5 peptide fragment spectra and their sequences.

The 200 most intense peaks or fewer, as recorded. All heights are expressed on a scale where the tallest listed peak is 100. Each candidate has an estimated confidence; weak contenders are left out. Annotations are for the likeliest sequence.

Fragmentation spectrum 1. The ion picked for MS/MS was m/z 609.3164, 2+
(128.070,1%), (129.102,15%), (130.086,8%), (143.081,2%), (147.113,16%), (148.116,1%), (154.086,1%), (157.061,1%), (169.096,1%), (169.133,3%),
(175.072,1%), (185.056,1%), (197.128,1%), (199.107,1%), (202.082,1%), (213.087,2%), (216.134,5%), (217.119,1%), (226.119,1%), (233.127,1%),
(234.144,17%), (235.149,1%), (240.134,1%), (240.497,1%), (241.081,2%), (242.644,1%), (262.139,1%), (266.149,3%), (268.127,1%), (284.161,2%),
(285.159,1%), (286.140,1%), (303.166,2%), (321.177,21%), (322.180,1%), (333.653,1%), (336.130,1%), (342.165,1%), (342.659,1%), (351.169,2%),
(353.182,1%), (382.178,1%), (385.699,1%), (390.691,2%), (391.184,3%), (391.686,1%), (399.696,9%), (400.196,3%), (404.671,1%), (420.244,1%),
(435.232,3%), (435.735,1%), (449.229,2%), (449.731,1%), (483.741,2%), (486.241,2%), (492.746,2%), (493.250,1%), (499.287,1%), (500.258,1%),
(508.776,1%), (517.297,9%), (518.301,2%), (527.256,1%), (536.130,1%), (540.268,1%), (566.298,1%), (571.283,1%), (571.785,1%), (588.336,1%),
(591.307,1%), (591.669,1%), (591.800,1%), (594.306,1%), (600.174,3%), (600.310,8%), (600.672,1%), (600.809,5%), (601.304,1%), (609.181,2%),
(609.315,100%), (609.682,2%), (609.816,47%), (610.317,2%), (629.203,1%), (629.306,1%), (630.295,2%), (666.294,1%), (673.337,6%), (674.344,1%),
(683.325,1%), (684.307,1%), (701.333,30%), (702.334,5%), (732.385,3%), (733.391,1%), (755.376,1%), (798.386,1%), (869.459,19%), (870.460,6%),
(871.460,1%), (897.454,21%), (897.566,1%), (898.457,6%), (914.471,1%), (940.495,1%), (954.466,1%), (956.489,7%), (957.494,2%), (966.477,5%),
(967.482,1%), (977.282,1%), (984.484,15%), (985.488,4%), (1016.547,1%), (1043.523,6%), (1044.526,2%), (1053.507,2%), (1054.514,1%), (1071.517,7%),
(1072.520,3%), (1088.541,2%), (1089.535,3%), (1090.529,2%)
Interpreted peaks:
147.113,y1 +K
234.144,y2 +S
321.177,y3 +S
420.244,y4 +V
517.297,y5 +P
588.336,y6 +A
732.385,y8 +GS
1016.547,y10 +QR
508.776,y10^2
202.082,b2 +SN
486.241,b4 +QR
630.295,b6 +GS
701.333,b7 +A
351.169,b7^2
798.386,b8 +P
399.696,b8^2
897.454,b9 +V
449.229,b9^2
984.484,b10 +S
492.746,b10^2
1071.517,b11 +S
129.102,y1-H2O
130.086,y1-NH3
216.134,y2-H2O
217.119,y2-NH3
303.166,y3-H2O
499.287,y5-H2O
185.056,b2-NH3
683.325,b7-H2O
684.307,b7-NH3
342.165,b7-H2O^2
342.659,b7-NH3^2
390.691,b8-H2O^2
391.184,b8-NH3^2
966.477,b10-H2O
483.741,b10-H2O^2
1053.507,b11-H2O
527.256,b11-H2O^2
673.337,a7
869.459,a9
956.489,a10
1043.523,a11
600.310,precursor-H2O^2
609.315,precursor^2
157.061,internal-SS-H2O
169.096,internal-AP
169.133,internal-PV-CO
175.072,internal-SS
197.128,internal-PV
266.149,internal-PVS-H2O
284.161,internal-PVS
148.116,y1 isotope
235.149,y2 isotope
322.180,y3 isotope
391.686,b8-NH3^2 isotope
400.196,b8^2 isotope
449.731,b9^2 isotope
493.250,b10^2 isotope
518.301,y5 isotope
600.809,precursor-H2O^2 isotope
609.816,precursor^2 isotope
610.317,precursor^2 2nd isotope
674.344,a7 isotope
702.334,b7 isotope
733.391,y8 isotope
870.460,a9 isotope
871.460,a9 2nd isotope
898.457,b9 isotope
957.494,a10 isotope
967.482,b10-H2O isotope
985.488,b10 isotope
1044.526,a11 isotope
1054.514,b11-H2O isotope
1072.520,b11 isotope
Proposed peptides: {"SNQRGSAPVSSK": "99%"}
Mods: none; Calculated mass: 1216.6160 Da; Cleavages seen: 8 of 11; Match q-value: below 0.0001

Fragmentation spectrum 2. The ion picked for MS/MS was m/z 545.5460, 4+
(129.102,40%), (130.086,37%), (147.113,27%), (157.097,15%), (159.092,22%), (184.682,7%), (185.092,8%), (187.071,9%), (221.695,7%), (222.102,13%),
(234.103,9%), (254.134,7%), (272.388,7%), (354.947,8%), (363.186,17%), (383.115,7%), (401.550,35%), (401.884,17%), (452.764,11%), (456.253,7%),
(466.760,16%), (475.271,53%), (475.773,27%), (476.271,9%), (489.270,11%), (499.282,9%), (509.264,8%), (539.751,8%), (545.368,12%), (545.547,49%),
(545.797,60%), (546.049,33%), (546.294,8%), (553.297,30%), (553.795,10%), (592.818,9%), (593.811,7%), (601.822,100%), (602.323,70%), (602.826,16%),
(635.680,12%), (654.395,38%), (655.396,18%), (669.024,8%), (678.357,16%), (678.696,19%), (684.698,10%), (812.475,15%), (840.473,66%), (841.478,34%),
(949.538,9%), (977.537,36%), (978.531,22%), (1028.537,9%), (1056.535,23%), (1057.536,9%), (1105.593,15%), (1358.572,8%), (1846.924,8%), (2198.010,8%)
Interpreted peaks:
147.113,y1 +K
363.186,y3 +SE
1105.593,y10
553.297,y10^2
601.822,y11^2 +P
401.550,y11^3
509.264,y13^3 +WH
187.071,b2 +GE
456.253,b4 +IR
654.395,b6 +VV
840.473,b7 +W
977.537,b8 +H
489.270,b8^2
678.357,b18^3
129.102,y1-H2O
130.086,y1-NH3
592.818,y11-H2O^2
812.475,a7
949.538,a8
545.547,precursor^4
157.097,internal-PS-CO
185.092,internal-PS
159.092,imm W
401.884,y11^3 isotope
545.797,precursor^4 isotope
546.049,precursor^4 2nd isotope
553.795,y10^2 isotope
602.323,y11^2 isotope
602.826,y11^2 2nd isotope
655.396,b6 isotope
678.696,b18^3 isotope
841.478,b7 isotope
Proposed peptides: {"GEIRVVWHPSGTERVISEK": "90%"}
Mods: none; Calculated mass: 2178.1546 Da; Cleavages seen: 8 of 18; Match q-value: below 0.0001

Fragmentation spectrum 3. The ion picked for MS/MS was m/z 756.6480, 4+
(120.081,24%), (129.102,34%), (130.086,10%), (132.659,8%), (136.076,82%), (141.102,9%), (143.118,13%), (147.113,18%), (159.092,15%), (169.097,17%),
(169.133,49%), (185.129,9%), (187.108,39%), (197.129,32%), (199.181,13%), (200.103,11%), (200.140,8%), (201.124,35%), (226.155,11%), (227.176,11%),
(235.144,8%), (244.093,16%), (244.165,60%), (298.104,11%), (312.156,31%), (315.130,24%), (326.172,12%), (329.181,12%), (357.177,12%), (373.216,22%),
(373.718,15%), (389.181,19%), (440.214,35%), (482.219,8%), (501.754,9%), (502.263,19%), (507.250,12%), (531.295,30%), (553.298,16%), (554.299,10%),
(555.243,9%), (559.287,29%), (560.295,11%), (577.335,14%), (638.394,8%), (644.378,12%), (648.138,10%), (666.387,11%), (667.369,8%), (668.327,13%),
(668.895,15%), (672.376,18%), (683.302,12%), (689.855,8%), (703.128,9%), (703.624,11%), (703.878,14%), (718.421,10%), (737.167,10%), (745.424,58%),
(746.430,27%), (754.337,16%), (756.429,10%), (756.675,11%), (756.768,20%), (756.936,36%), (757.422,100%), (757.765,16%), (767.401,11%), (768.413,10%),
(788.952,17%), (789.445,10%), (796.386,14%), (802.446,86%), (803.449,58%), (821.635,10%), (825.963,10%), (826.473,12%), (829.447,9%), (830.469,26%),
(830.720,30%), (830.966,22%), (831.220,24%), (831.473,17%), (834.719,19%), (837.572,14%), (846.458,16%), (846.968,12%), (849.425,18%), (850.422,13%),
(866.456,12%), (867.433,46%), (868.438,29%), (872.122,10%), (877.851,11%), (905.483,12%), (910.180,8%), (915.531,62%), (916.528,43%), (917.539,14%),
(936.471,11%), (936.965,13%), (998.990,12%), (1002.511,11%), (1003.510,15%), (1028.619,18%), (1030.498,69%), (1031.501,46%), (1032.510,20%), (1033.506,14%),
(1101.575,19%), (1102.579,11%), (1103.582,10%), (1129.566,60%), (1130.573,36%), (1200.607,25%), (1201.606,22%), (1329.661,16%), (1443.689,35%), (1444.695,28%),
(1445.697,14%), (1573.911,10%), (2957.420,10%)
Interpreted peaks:
147.113,y1 +K
244.165,y2 +P
577.335,y5 +YGI
745.424,y7 +PA
373.216,y7^2
802.446,y8 +G
915.531,y9 +L
1028.619,y10 +L
867.433,b7
1030.498,b8 +Y
1129.566,b9 +V
1200.607,b10 +A
1443.689,b12 +QD
129.102,y1-H2O
130.086,y1-NH3
226.155,y2-H2O
849.425,b7-H2O
1002.511,a8
1101.575,a9
312.156,internal-DPV
315.130,internal-AQD
357.177,internal-DQL
389.181,internal-GPAY
440.214,internal-QDPV
502.263,internal-PAYGI
553.298,internal-PVDQL
666.387,internal-PVDQLL
120.081,imm F
136.076,imm Y
373.718,y7^2 isotope
554.299,internal-PVDQL isotope
746.430,y7 isotope
803.449,y8 isotope
850.422,b7-H2O isotope
868.438,b7 isotope
916.528,y9 isotope
917.539,y9 2nd isotope
1031.501,b8 isotope
1032.510,b8 2nd isotope
1033.506,b8 3rd isotope
1102.579,a9 isotope
1103.582,a9 2nd isotope
1130.573,b9 isotope
1201.606,b10 isotope
1444.695,b12 isotope
1445.697,b12 2nd isotope
Proposed peptides: {"AYLRDFTYVAQDPVDQLLLGPAYGIPK": "90%"}
Mods: none; Calculated mass: 3022.5804 Da; Cleavages seen: 12 of 26; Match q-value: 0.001

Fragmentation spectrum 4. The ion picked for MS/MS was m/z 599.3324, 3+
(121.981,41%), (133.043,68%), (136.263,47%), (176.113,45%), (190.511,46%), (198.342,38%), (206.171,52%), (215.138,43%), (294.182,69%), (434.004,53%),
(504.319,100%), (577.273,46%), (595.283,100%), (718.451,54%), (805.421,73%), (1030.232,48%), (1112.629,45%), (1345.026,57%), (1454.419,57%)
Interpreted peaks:
294.182,y2 +FK
504.319,y4 +PI
718.451,y6 +LT
595.283,b5
805.421,b7 +PL
577.273,b5-H2O
215.138,internal-LT
133.043,imm C(cam)
Proposed peptides: {"HVEQTPLC(cam)ILTPIFK": "90%"}
Mods: carbamidomethylation on C8; Calculated mass: 1794.9702 Da; Cleavages seen: 5 of 14; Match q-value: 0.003

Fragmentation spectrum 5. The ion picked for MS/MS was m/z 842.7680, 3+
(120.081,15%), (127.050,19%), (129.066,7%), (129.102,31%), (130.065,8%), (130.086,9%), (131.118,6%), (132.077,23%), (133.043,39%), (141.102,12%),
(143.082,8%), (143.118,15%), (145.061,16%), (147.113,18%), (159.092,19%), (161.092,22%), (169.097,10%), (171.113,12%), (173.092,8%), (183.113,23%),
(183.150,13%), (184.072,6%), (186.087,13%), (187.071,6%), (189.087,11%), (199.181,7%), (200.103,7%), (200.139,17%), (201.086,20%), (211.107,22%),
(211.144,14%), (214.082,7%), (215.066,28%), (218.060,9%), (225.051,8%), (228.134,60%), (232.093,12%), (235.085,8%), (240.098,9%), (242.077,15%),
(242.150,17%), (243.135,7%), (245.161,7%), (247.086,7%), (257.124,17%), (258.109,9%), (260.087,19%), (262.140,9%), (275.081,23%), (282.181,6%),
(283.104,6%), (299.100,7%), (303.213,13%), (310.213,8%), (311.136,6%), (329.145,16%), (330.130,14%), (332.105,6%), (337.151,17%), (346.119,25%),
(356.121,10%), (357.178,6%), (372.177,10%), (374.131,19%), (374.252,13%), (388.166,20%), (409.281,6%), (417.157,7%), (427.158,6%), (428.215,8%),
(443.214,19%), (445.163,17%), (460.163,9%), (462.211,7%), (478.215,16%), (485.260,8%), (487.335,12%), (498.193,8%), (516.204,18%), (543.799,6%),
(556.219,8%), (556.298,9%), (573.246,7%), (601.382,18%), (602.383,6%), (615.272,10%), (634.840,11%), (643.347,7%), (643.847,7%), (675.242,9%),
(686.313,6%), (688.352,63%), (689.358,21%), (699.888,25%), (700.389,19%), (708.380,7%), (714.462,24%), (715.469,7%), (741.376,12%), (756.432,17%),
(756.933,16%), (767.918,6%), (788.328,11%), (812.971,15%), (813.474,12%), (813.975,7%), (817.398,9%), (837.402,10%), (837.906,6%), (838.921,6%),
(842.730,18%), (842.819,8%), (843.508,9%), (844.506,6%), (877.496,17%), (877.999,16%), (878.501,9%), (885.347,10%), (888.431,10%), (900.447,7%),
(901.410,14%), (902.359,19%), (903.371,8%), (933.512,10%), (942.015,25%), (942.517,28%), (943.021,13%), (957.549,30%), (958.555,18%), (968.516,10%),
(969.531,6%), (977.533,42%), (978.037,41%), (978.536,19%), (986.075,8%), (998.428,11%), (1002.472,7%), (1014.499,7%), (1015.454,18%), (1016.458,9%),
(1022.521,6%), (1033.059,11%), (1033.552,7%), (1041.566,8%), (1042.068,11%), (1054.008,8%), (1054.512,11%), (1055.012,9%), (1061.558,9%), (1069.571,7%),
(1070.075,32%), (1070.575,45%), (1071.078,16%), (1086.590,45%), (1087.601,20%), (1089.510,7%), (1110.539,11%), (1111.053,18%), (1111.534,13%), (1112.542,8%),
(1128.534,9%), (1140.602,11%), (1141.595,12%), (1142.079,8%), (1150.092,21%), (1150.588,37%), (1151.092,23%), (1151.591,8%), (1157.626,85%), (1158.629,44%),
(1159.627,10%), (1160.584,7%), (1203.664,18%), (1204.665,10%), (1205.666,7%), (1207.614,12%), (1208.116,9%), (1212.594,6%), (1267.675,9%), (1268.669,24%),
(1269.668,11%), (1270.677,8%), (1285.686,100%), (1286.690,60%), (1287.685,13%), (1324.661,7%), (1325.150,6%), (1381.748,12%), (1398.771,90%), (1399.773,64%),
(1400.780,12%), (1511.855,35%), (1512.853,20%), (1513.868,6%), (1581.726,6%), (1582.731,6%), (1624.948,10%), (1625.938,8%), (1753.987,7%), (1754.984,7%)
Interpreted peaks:
147.113,y1 +K
303.213,y2 +R
374.252,y3 +A
487.335,y4 +L
601.382,y5 +N
714.462,y6 +L
957.549,y8 +NE
1086.590,y9 +E
543.799,y9^2
1157.626,y10 +A
1285.686,y11 +Q
643.347,y11^2
1398.771,y12 +I
699.888,y12^2
1511.855,y13 +I
756.432,y13^2
1624.948,y14 +L
812.971,y14^2
1753.987,y15 +E
877.496,y15^2
942.015,y16^2 +E
977.533,y17^2 +A
1041.566,y18^2 +Q
1070.075,y19^2 +G
1150.092,y20^2 +C(cam)
228.134,b2 +IN
388.166,b3 +C(cam)
573.246,b5 +GQ
902.359,b8 +AEE
1015.454,b9 +L
1128.534,b10 +I
129.102,y1-H2O
130.086,y1-NH3
1069.571,y9-NH3
1140.602,y10-NH3
1267.675,y11-H2O
1268.669,y11-NH3
634.840,y11-NH3^2
1381.748,y12-NH3
1033.059,y18-NH3^2
1061.558,y19-NH3^2
211.107,b2-NH3
556.219,b5-NH3
885.347,b8-NH3
998.428,b9-NH3
200.139,a2
173.092,internal-AE-CO
186.087,internal-GQ
200.103,internal-QA
201.086,internal-AE
218.060,internal-C(cam)G
242.150,internal-IQ
243.135,internal-EL
247.086,internal-NC(cam)-CO
257.124,internal-GQA
275.081,internal-NC(cam)
311.136,internal-QAE-H2O
329.145,internal-QAE
330.130,internal-AEE
332.105,internal-NC(cam)G
346.119,internal-C(cam)GQ
357.178,internal-NEL
372.177,internal-EEL
417.157,internal-C(cam)GQA
443.214,internal-AEEL
460.163,internal-NC(cam)GQ
485.260,internal-EELI
133.043,imm C(cam)
602.383,y5 isotope
643.847,y11^2 isotope
700.389,y12^2 isotope
715.469,y6 isotope
756.933,y13^2 isotope
813.474,y14^2 isotope
813.975,y14^2 2nd isotope
877.999,y15^2 isotope
878.501,y15^2 2nd isotope
942.517,y16^2 isotope
943.021,y16^2 2nd isotope
958.555,y8 isotope
978.037,y17^2 isotope
978.536,y17^2 2nd isotope
1016.458,b9 isotope
1033.552,y18-NH3^2 isotope
1042.068,y18^2 isotope
1070.575,y19^2 isotope
1071.078,y19^2 2nd isotope
1087.601,y9 isotope
1150.588,y20^2 isotope
1151.092,y20^2 2nd isotope
1151.591,y20^2 3rd isotope
1158.629,y10 isotope
1159.627,y10 2nd isotope
1269.668,y11-NH3 isotope
1270.677,y11-NH3 2nd isotope
1286.690,y11 isotope
1287.685,y11 2nd isotope
1399.773,y12 isotope
1400.780,y12 2nd isotope
1512.853,y13 isotope
1513.868,y13 2nd isotope
1625.938,y14 isotope
1754.984,y15 isotope
Proposed peptides: {"INC(cam)GQAEELIIQAENELNLARK": "99%"}
Mods: carbamidomethylation on C3; Calculated mass: 2525.2908 Da; Cleavages seen: 19 of 21; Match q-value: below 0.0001

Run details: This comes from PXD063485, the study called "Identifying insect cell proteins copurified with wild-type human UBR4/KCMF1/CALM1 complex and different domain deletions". This one is from Trichoplusia ni. Human UBR4/KCMF1/CALM1 E4 ubiquitin ligase complexes (wild type and deletions of the KCMF1 ZZ-DZB domain, the UBR4 BS2 domain or the UBR4 UBL domain) were purified from insect cells. LC-MS identified insect proteins that copurify with the complexes, looking for proteins lost on domain deletion. Digests with three proteases were used to map the native N-termini of the copurified proteins. Each run is a combined search result covering several complex variants. Complexes overexpressed in High Five cells, purified by HisTrap and size-exclusion chromatography; in-solution urea denaturation, DTT/IAA, digestion with trypsin, LysC or AspN (semi-specific N-terminal search); Orbitrap Exploris 480. Sample conditions: strain: High Five cells; material: purified recombinant human UBR4/KCMF1/CALM1 complex with copurified insect proteins; extract: HisTrap affinity and size-exclusion purification. Enzyme: trypsin. Instrument = Orbitrap Exploris 480; fragmentation = HCD.